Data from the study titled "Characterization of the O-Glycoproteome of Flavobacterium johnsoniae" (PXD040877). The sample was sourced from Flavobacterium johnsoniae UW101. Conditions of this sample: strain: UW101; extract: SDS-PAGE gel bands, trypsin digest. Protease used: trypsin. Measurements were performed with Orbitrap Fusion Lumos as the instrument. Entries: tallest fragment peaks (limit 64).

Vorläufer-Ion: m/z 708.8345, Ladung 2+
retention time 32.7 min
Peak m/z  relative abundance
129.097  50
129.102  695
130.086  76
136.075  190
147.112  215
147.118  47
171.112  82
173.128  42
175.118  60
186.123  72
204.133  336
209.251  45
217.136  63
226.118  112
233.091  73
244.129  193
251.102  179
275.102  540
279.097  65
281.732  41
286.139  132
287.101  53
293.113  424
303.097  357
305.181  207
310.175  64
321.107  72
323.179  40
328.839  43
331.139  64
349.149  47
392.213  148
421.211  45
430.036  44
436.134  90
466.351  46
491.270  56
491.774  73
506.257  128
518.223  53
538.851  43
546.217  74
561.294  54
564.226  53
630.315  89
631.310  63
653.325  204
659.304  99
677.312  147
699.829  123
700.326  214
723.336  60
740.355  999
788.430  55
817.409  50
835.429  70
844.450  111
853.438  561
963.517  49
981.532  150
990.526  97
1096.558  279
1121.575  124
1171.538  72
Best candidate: (+42.01)-DYDKISFNSTGK
Confidence in the match: 0.90
Chemical formula: C62H93N15O23 | Calculated monoisotopic mass: 1415.6569 Da | Precursor error: -1.7 ppm | Bond coverage: 11 of 11 | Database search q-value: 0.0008 | Protein's organism: Flavobacterium johnsoniae | Neutral mass: 1415.654 Da
Peak labels: y1-H2O = 129.102, y1-NH3 = 130.086, immonium Y = 136.075, y1 = 147.112, y2-H2O = 186.123, y2 = 204.133, int. DK = 244.129, int. YD-CO = 251.102, int. YD = 279.097, a2 = 293.113, b2-H2O = 303.097, y3 = 305.181, b2 = 321.107, int. SFN-H2O = 331.139, int. SFN = 349.149, y4 = 392.213, b3 = 436.134, y9++ = 491.270, y5 = 506.257, b4-H2O = 546.217, b4 = 564.226, y11++ = 630.315, y6 = 653.325, b5-H2O = 659.304, b5 = 677.312, p-H2O++ = 699.829, p-NH3++ = 700.326, y7 = 740.355, y8-H2O = 835.429, y8 = 853.438, y9-H2O = 963.517, y9 = 981.532, y10 = 1096.558